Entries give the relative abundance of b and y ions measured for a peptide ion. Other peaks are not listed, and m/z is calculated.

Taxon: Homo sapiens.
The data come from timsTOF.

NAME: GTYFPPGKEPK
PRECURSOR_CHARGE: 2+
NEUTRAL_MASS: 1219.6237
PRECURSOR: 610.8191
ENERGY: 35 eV
mz:322.140 | height:730 | ann:b3
mz:655.377 | height:638 | ann:y6
mz:752.430 | height:839 | ann:y7
mz:848.430 | height:999 | ann:b8
mz:899.499 | height:638 | ann:y8
mz:977.473 | height:302 | ann:b9
mz:1062.562 | height:369 | ann:y9
END

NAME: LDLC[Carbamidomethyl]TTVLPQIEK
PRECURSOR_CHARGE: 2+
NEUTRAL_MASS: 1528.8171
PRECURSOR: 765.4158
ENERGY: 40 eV
mz:342.202 | height:721 | ann:b3
mz:389.239 | height:999 | ann:y3
mz:614.351 | height:899 | ann:y5
mz:727.435 | height:433 | ann:y6
mz:826.503 | height:300 | ann:y7
mz:916.481 | height:710 | ann:b8
mz:927.551 | height:544 | ann:y8
mz:1028.599 | height:744 | ann:y9
mz:1188.629 | height:144 | ann:y10
END

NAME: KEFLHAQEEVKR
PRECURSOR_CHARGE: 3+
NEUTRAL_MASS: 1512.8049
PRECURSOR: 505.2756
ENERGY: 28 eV
mz:402.282 | height:421 | ann:y3
mz:498.765 | height:728 | ann:y8++
mz:518.297 | height:357 | ann:b4
mz:531.325 | height:999 | ann:y4
mz:555.307 | height:949 | ann:y9++
mz:628.841 | height:785 | ann:y10++
mz:655.356 | height:378 | ann:b5
mz:660.367 | height:699 | ann:y5
mz:693.362 | height:757 | ann:y11++
mz:726.393 | height:428 | ann:b6
mz:788.426 | height:371 | ann:y6
mz:859.463 | height:335 | ann:y7
mz:1112.537 | height:207 | ann:b9
END

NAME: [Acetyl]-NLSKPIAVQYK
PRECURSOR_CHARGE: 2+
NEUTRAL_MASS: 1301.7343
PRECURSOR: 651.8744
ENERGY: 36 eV
mz:310.176 | height:98 | ann:y2
mz:357.177 | height:999 | ann:b3
mz:438.235 | height:215 | ann:y3
mz:582.325 | height:111 | ann:b5
mz:608.340 | height:324 | ann:y5
mz:695.409 | height:145 | ann:b6
mz:766.446 | height:183 | ann:b7
mz:818.477 | height:241 | ann:y7
mz:865.514 | height:283 | ann:b8
mz:946.572 | height:403 | ann:y8
mz:993.573 | height:183 | ann:b9
mz:1156.636 | height:119 | ann:b10
END

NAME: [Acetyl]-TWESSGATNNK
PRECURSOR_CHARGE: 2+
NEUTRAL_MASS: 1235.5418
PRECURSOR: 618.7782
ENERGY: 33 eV
mz:547.283 | height:975 | ann:y5
mz:604.305 | height:999 | ann:y6
mz:691.337 | height:914 | ann:y7
mz:778.369 | height:475 | ann:y8
mz:907.412 | height:244 | ann:y9
mz:1090.444 | height:877 | ann:b10
END

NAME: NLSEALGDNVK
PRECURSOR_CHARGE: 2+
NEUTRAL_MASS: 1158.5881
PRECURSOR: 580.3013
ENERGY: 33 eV
mz:228.134 | height:907 | ann:b2
mz:360.224 | height:383 | ann:y3
mz:515.246 | height:400 | ann:b5
mz:532.273 | height:899 | ann:y5
mz:628.330 | height:166 | ann:b6
mz:645.357 | height:616 | ann:y6
mz:685.352 | height:441 | ann:b7
mz:716.394 | height:807 | ann:y7
mz:845.436 | height:999 | ann:y8
mz:932.468 | height:575 | ann:y9
mz:1013.490 | height:375 | ann:b10
END

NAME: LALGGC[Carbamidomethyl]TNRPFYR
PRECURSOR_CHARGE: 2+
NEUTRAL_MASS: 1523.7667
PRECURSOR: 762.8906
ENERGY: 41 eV
mz:338.182 | height:658 | ann:y2
mz:485.251 | height:392 | ann:y3
mz:582.303 | height:999 | ann:y4
mz:943.478 | height:519 | ann:b9
mz:1113.526 | height:809 | ann:y8
mz:1187.599 | height:430 | ann:b11
END

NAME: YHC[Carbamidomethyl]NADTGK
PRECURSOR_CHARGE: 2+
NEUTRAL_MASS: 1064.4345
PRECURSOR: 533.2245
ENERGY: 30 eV
mz:301.130 | height:366 | ann:b2
mz:305.182 | height:266 | ann:y3
mz:420.209 | height:999 | ann:y4
mz:461.160 | height:286 | ann:b3
mz:491.246 | height:406 | ann:y5
mz:605.289 | height:220 | ann:y6
mz:646.240 | height:433 | ann:b5
mz:761.267 | height:300 | ann:b6
mz:765.320 | height:932 | ann:y7
END

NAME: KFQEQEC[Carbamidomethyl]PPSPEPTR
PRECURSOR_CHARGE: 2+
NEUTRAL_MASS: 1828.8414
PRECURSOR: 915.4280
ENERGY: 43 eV
mz:373.219 | height:234 | ann:y3
mz:533.272 | height:536 | ann:b4
mz:599.315 | height:246 | ann:y5
mz:661.330 | height:999 | ann:b5
mz:686.347 | height:201 | ann:y6
mz:783.400 | height:296 | ann:y7
mz:790.373 | height:324 | ann:b6
mz:880.452 | height:452 | ann:y8
mz:950.404 | height:56 | ann:b7
mz:1040.483 | height:553 | ann:y9
mz:1169.526 | height:145 | ann:y10
END

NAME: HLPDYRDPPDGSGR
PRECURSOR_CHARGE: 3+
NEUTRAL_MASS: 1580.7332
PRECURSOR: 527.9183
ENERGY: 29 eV
mz:251.150 | height:671 | ann:b2
mz:319.172 | height:242 | ann:y3
mz:376.194 | height:298 | ann:y4
mz:463.230 | height:343 | ann:b4
mz:491.221 | height:575 | ann:y5
mz:560.263 | height:999 | ann:y10++
mz:588.274 | height:424 | ann:y6
mz:626.293 | height:419 | ann:b5
mz:666.302 | height:964 | ann:y12++
mz:685.326 | height:812 | ann:y7
mz:722.844 | height:272 | ann:y13++
mz:956.454 | height:252 | ann:y9
END

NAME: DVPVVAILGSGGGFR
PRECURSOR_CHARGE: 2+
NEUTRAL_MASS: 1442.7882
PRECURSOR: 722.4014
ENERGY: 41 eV
mz:312.155 | height:532 | ann:b3
mz:411.224 | height:378 | ann:b4
mz:436.230 | height:449 | ann:y4
mz:493.252 | height:183 | ann:y5
mz:510.292 | height:508 | ann:b5
mz:580.284 | height:325 | ann:y6
mz:581.329 | height:768 | ann:b6
mz:637.305 | height:999 | ann:y7
mz:694.413 | height:715 | ann:b7
mz:750.389 | height:556 | ann:y8
mz:863.473 | height:502 | ann:y9
mz:934.510 | height:236 | ann:y10
mz:1033.579 | height:455 | ann:y11
mz:1132.647 | height:195 | ann:y12
mz:1229.700 | height:260 | ann:y13
END